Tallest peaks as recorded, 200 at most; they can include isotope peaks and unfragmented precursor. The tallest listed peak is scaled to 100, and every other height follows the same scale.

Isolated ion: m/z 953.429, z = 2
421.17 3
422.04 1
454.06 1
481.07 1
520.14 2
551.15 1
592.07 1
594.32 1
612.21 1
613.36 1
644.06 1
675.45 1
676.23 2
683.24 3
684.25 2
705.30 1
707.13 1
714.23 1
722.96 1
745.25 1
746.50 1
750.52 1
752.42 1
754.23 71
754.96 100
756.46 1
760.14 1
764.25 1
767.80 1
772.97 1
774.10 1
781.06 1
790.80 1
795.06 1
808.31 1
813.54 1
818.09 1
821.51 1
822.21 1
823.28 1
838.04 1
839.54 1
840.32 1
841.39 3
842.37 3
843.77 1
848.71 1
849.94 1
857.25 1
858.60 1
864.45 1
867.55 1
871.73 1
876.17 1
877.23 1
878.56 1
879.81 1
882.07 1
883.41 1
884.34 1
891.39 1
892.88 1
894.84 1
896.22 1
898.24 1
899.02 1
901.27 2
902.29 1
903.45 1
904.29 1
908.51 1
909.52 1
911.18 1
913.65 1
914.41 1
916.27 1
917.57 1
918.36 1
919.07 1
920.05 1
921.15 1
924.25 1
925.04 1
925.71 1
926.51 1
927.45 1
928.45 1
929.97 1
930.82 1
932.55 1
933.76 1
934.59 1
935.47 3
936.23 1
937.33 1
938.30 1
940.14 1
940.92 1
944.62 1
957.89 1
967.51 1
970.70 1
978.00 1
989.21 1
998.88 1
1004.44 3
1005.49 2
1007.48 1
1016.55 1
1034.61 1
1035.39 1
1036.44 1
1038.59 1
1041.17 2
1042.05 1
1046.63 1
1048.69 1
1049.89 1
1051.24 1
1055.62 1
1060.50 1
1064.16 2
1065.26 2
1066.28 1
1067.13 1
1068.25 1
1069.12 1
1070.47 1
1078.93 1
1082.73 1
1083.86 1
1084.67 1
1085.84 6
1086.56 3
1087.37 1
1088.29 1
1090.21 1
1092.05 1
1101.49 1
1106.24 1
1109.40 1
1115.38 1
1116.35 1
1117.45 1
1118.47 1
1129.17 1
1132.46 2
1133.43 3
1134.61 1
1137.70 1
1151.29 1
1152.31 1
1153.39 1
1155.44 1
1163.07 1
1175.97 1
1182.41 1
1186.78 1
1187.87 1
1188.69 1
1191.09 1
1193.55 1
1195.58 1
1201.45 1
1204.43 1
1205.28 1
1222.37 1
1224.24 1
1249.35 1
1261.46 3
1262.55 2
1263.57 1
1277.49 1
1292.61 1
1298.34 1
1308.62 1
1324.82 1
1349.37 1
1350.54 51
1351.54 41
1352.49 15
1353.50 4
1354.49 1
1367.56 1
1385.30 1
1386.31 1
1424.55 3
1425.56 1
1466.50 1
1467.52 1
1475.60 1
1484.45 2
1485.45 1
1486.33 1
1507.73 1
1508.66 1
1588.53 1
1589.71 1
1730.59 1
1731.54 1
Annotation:
- y3, 421.17
- y3 iso1, 422.04
- y5, 683.24
- y5 iso1, 684.25
- y6, 754.23
- y7, 841.39
- y8, 1004.44
- y8 iso1, 1005.49
- y9, 1132.46
- b9-18, 1133.43
- b9-18 iso1, 1134.61
- y10, 1261.46
- y10 iso1, 1262.55
- y11, 1424.55
- y11 iso1, 1425.56
Best hit: MGEYYEQYSAYVFVR at M+1
How sure: fairly high
Modifications: none
Elemental formula: C89H121N19O26S
Intensity explained: 22%
Bond coverage: 8 of 14

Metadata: The proteins had been digested by trypsin. Ions fragmented via CID. Low-resolution MS/MS; allow 0.5 m/z on fragment masses.